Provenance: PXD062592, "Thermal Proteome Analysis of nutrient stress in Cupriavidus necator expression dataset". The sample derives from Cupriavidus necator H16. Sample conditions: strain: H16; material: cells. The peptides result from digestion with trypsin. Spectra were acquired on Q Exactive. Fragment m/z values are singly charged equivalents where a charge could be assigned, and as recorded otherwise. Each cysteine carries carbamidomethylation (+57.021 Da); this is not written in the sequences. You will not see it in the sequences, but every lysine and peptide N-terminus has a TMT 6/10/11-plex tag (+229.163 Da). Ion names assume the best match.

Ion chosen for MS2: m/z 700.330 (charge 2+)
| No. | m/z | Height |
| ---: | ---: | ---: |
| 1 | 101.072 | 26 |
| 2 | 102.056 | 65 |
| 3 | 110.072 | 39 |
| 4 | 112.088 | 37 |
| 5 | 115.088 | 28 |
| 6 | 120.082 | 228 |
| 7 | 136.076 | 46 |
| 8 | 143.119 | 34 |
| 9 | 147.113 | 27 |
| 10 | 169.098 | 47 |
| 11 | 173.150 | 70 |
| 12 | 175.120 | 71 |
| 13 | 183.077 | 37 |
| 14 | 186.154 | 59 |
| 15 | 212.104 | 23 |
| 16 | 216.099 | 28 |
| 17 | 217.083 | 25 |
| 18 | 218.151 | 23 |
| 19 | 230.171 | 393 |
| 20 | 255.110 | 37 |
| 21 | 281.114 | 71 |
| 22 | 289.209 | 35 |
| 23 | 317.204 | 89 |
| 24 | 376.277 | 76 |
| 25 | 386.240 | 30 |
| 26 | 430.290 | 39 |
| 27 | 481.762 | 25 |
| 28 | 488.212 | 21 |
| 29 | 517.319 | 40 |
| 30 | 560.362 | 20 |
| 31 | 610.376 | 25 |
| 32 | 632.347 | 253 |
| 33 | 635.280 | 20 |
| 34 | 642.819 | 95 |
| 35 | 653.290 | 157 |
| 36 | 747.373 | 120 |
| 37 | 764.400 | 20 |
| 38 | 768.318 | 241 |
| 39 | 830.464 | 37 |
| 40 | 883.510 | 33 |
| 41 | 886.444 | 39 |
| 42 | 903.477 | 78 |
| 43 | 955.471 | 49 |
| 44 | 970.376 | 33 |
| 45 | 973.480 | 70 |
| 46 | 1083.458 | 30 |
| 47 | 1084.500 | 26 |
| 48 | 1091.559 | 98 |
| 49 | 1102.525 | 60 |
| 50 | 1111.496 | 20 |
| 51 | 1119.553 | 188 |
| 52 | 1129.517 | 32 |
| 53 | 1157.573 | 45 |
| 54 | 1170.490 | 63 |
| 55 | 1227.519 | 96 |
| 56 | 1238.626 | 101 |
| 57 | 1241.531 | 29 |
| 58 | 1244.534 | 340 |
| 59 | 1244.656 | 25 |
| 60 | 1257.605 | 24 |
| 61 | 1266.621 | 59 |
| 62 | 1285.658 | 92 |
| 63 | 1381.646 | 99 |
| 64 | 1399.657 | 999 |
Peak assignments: 102.056 = immonium E; 112.088 = immonium R-NH3; 120.082 = immonium F; 230.171 = cleaved tag; 281.114 = y2+; 289.209 = a1+; 317.204 = b1+; 430.290 = b2+; 488.212 = internal DRSE; 517.319 = b3+; 632.347 = b4+; 635.280 = y5-H2O+; 653.290 = y5+; 747.373 = b5+; 768.318 = y6+; 886.444 = b6-NH3+; 903.477 = b6+; 970.376 = y8+; 973.480 = b7-NH3+; 1083.458 = y9+; 1091.559 = a8+; 1102.525 = b8-NH3+; 1119.553 = b8+; 1238.626 = a9+; 1266.621 = b9+; 1399.657 = prec+
Peptide call: SLSDDRSEFD (prob. 0.99)
Calculated mass: 1398.6466 Da
Backbone bonds with an ion: 8 of 9
Protein match: Fructose-bisphosphate aldolase, chromosomal (cbbAC, Q59100)
Protein's organism: Cupriavidus necator
Measured neutral mass: 1398.645 Da
Peptide ends: one end was not made by the enzyme
Residues the ladder does not order: S7-E8